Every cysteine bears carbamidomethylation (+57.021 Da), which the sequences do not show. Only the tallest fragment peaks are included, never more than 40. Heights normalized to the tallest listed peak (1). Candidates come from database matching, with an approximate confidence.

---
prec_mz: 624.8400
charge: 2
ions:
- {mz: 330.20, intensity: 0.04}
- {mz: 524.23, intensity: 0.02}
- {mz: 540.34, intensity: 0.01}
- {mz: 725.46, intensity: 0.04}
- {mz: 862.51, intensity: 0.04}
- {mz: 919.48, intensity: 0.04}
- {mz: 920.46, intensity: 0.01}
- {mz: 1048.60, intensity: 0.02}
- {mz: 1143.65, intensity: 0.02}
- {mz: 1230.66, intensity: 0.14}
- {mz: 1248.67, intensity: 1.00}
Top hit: none found
Precursor neutral mass: 1247.665 Da

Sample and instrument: Organism of origin: Mus musculus. Proteins were cut into peptides with trypsin. The instrument used was timsTOF Pro. Fragment peaks have been charge-reduced to 1+ wherever their charge could be determined.